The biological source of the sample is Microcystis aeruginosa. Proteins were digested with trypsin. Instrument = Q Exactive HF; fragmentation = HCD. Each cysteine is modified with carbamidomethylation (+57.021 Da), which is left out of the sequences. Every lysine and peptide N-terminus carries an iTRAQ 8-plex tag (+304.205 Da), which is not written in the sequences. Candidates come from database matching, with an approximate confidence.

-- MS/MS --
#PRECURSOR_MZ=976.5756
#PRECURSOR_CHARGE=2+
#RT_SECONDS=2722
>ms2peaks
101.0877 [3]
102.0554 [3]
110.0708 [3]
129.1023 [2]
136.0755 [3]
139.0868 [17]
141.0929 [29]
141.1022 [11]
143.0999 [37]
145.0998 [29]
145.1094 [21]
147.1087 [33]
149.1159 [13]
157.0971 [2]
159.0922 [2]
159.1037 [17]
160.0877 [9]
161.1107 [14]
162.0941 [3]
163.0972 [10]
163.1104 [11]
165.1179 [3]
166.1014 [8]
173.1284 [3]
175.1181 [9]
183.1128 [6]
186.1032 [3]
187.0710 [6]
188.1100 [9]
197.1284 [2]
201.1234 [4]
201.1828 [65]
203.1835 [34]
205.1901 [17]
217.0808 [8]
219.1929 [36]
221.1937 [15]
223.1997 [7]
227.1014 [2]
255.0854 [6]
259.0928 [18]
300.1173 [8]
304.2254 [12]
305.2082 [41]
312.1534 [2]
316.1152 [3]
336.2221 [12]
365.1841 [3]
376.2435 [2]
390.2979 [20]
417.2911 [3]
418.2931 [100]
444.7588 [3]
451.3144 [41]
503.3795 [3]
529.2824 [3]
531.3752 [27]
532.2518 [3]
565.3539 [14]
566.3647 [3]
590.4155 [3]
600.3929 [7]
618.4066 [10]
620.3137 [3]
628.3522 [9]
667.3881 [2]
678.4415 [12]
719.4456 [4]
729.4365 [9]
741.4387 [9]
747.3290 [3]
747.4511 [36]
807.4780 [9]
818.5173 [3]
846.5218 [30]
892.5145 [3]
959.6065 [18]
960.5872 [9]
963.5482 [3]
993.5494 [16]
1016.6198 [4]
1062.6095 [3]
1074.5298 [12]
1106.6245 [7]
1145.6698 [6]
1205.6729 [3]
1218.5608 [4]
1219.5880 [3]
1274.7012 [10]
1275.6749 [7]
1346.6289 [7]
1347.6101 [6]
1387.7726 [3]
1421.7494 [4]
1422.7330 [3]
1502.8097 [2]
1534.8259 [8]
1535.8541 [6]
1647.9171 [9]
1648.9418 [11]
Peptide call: ILSEVLGEELNK
Chance of being right: 0.99
Mods: only the fixed ones | Elemental formula: C73[13C]14H150N20[15N]2O27 | Mass error: -4.3 ppm | Cleavages seen: 11 of 11 | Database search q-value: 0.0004 | Protein's organism: Microcystis aeruginosa | Precursor neutral mass: 1951.137 Da | Residues whose order the peaks leave open: none
Assigned peaks: 451.3144 [y1 +K], 565.3539 [y2 +N], 678.4415 [y3 +L], 807.4780 [y4 +E], 993.5494 [y6 +GE], 1106.6245 [y7 +L], 1205.6729 [y8 +V], 1421.7494 [y10 +SE], 1534.8259 [y11 +L], 418.2931 [b1 +I], 531.3752 [b2 +L], 618.4066 [b3 +S], 747.4511 [b4 +E], 846.5218 [b5 +V], 959.6065 [b6 +L], 1016.6198 [b7 +G], 1145.6698 [b8 +E], 1274.7012 [b9 +E], 1387.7726 [b10 +L], 600.3929 [b3-H2O], 729.4365 [b4-H2O], 390.2979 [a1], 503.3795 [a2], 590.4155 [a3], 818.5173 [a5], 102.0554 [imm. E], 305.2082 [intact tag]